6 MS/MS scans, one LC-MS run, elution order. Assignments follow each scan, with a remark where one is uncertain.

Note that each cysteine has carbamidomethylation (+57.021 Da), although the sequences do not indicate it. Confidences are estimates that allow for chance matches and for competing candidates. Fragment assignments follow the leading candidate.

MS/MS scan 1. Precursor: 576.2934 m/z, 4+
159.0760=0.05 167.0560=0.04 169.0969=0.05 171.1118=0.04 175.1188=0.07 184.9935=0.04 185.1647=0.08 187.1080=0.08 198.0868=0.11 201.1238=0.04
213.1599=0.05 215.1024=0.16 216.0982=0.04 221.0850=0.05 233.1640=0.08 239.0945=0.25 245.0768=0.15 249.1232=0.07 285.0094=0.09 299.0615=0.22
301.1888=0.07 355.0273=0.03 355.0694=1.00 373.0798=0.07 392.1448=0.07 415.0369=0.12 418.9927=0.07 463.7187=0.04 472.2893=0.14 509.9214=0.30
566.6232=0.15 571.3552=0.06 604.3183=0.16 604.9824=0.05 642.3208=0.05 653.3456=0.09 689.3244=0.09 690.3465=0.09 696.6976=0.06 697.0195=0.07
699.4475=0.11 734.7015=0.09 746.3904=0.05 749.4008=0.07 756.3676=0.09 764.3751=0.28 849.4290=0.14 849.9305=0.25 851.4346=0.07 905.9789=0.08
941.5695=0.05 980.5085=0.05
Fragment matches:
y1	175.1188
a2	187.1080
b2	215.1024
internal DEF	392.1448
y12+++	509.9214
y14+++	566.6232
y15+++	604.3183
y16+++	653.3456
y18+++	734.7015
y12++	764.3751
y14++	849.4290
y14++ M+1	849.9305
y15++	905.9789
Possible peptides:
- VDEFLGLPLEEAERERENR via the M+1 peak [likely, 80%]

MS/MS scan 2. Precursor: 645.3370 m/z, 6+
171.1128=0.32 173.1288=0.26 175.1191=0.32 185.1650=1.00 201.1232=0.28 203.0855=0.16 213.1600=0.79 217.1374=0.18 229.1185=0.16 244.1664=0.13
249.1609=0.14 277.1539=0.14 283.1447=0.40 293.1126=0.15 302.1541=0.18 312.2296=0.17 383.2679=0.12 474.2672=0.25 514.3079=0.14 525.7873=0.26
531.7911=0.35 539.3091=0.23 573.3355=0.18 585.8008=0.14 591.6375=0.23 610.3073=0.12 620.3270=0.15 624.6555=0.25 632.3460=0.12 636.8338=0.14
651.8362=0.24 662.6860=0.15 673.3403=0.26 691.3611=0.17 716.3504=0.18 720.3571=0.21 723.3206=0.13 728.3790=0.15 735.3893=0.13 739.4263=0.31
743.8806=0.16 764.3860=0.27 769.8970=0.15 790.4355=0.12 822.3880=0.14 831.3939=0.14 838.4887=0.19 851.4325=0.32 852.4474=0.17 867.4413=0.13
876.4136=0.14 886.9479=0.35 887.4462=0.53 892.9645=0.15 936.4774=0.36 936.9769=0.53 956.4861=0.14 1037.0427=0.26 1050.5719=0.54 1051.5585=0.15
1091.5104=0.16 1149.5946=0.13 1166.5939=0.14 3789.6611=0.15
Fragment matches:
internal VA	171.1128
internal SI-CO	173.1288
y1	175.1191
a2	185.1650
internal SI	201.1232
internal AM	203.0855
b2	213.1600
internal IY-CO	249.1609
internal IY	277.1539
internal YE	293.1126
internal VAM	302.1541
b3	312.2296
b4	383.2679
b5	514.3079
y9++	525.7873
y4	539.3091
y15+++	591.6375
y16+++	624.6555
y11++	651.8362
y18+++	691.3611
y12++	720.3571
y6	739.4263
y13++	769.8970
y7	838.4887
y14++	851.4325
y15++	886.9479
y15++ M+1	887.4462
y16++	936.4774
y16++ M+1	936.9769
y9	1050.5719
Possible peptides:
- VLVAMIYEDGKPSYVQSIVAYVHHDPDVSINHLR via the M+2 peak [probable, 90%]
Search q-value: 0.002
Species: Aquifex aeolicus

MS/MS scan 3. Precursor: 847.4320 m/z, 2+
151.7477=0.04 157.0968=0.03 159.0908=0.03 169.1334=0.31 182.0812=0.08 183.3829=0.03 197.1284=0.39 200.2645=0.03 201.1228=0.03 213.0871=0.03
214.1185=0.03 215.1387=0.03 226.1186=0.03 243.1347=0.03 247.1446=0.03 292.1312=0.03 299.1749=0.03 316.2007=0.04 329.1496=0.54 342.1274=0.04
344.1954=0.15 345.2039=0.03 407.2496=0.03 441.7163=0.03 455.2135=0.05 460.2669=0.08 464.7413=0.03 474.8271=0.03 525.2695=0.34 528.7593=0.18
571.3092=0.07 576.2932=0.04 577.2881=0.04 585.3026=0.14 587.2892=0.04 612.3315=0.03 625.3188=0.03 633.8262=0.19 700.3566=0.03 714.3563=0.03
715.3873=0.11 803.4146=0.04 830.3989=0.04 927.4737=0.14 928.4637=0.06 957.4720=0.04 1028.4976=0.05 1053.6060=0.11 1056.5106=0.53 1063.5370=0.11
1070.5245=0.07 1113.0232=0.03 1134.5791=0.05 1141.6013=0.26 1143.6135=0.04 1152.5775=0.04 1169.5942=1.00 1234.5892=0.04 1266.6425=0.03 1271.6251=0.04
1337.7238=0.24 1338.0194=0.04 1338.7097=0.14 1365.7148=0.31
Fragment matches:
b2	157.0968
internal PV-CO	169.1334
y1	182.0812
internal PV	197.1284
internal PD	213.0871
internal EL-CO	215.1387
internal EL	243.1347
internal VF	247.1446
y2	329.1496
internal PDE	342.1274
internal PVF	344.1954
internal PDEL	455.2135
b4	460.2669
y4	525.2695
b10++	528.7593
b11-H2O++	576.2932
b11++	585.3026
b12-NH3++	625.3188
b12++	633.8262
b7	715.3873
b9	927.4737
b10	1056.5106
a11	1141.6013
b11-NH3	1152.5775
b11	1169.5942
y11	1234.5892
b12	1266.6425
a13	1337.7238
b13	1365.7148
Possible peptides:
- VGFRPGTPDELPVFY [confident, 99%]
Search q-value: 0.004
Species: Aquifex aeolicus

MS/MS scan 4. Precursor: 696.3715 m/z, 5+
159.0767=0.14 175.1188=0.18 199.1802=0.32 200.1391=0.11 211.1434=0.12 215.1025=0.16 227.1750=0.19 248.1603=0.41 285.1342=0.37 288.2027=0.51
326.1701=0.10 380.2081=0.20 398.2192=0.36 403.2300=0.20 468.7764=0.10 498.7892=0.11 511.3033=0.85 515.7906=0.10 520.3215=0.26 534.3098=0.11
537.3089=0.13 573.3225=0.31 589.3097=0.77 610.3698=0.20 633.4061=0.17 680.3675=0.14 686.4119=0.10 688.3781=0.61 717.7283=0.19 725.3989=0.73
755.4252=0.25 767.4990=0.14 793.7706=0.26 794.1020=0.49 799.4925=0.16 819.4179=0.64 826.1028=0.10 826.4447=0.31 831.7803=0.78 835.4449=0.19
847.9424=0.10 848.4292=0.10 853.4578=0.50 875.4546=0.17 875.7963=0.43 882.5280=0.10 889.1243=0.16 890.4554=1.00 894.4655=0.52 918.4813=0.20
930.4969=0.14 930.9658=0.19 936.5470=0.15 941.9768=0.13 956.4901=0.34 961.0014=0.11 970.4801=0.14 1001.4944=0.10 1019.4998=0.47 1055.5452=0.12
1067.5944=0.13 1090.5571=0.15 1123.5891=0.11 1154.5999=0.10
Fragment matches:
internal II-CO	199.1802
internal IP	211.1434
internal VD	215.1025
internal II	227.1750
y2	248.1603
b2	285.1342
internal PVE	326.1701
b3-H2O	380.2081
b3	398.2192
y8++	468.7764
b4	511.3033
y9++	537.3089
y5	573.3225
b5	610.3698
y6	686.4119
y18+++	717.7283
b6	725.3989
y19+++	755.4252
y20+++	793.7706
y20+++ M+1	794.1020
y7	799.4925
y21+++	831.7803
b8-H2O	835.4449
b8	853.4578
y22+++	875.4546
y22+++ M+1	875.7963
b16++	890.4554
y23+++	894.4655
y8	936.5470
y25+++	956.4901
Possible peptides:
- HFIIVDAGMNDLIRPSIYNAYHHIIPVETK via the M+1 peak [probable, 95%]
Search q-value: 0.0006
Species: Aquifex aeolicus

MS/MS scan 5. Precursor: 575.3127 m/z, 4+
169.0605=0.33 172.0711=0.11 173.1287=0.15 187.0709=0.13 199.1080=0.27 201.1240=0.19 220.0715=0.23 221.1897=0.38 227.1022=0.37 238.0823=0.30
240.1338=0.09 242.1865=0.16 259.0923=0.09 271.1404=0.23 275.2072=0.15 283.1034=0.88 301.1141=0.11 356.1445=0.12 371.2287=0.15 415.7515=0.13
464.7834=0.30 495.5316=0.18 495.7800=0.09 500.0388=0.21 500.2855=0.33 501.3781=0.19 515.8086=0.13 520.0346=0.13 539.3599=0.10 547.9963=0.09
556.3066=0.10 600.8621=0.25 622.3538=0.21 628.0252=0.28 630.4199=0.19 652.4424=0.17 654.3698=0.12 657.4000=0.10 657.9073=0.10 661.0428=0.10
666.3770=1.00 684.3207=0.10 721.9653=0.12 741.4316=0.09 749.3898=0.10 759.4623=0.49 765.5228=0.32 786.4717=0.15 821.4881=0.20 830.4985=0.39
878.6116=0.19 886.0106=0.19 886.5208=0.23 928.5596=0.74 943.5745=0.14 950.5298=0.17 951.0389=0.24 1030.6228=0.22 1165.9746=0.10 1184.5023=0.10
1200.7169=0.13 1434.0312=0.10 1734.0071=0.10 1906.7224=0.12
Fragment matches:
b2-H2O	169.0605
internal GN	172.0711
internal LS-CO	173.1287
b2	187.0709
internal PE-CO	199.1080
internal LS	201.1240
internal PE	227.1022
internal KL	242.1865
internal EE	259.0923
y2	275.2072
b3-H2O	283.1034
b3	301.1141
internal PEE	356.1445
y6-H2O++	371.2287
y7++	415.7515
y4	501.3781
y9++	515.8086
y15+++	547.9963
y11++	600.8621
y5	630.4199
y12++	657.4000
y12++ M+1	657.9073
y18+++	666.3770
internal PEEAEK	684.3207
y6	759.4623
y15++	821.4881
y7	830.4985
y16++	886.0106
y8	943.5745
y17++	950.5298
y17++ M+1	951.0389
y9	1030.6228
y11	1200.7169
Possible peptides:
- EGNPEEAEKLGLSLAEELLKK via the M+1 peak [confident, 99%]
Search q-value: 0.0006
Species: Aquifex aeolicus

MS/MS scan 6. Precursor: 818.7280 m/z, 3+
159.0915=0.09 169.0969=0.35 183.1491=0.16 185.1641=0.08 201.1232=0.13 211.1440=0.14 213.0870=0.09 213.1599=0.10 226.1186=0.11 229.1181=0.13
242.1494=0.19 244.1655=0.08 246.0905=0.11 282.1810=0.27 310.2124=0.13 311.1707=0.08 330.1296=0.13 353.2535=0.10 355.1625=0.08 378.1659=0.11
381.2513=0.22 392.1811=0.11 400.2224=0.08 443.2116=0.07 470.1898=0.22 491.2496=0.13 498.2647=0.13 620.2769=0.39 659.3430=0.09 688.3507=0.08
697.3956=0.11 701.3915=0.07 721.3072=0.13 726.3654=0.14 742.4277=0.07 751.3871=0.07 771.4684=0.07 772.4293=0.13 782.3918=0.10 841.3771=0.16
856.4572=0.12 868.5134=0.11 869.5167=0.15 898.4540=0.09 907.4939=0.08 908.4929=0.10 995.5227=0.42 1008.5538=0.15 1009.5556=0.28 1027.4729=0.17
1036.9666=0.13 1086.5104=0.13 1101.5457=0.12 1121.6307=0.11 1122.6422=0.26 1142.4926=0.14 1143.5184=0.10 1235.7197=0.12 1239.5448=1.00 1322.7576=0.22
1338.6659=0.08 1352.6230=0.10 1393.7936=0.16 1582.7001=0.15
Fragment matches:
immonium W	159.0915
b2	169.0969
b3	282.1810
internal PIV	310.2124
internal VDD	330.1296
a4	353.2535
internal VYD	378.1659
b4	381.2513
internal YDI	392.1811
internal DIVD	443.2116
internal IVYD	491.2496
y9++	620.2769
b6	659.3430
internal PIVYDI	701.3915
y5	726.3654
b7	772.4293
y6	841.3771
y7	1027.4729
y16++	1036.9666
y17++	1086.5104
b10	1101.5457
y8	1142.4926
y9	1239.5448
y10	1352.6230
y12	1582.7001
Possible peptides:
- APIVYDIVDDIPDWDMEKYR via the M+1 peak [confident, 99%]
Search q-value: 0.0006
Species: Aquifex aeolicus

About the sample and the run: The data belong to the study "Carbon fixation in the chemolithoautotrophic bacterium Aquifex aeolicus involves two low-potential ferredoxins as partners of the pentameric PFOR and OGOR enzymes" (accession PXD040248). The biological source of the sample is Aquifex aeolicus. Sample details: strain: VF5; material: cells; medium: SME mineral medium with H2/CO2 and thiosulfate; time: late exponential phase; extract: soluble fraction. Proteolysis was carried out with trypsin. The peptide ions were fragmented by HCD; the mass spectrometer was Q Exactive.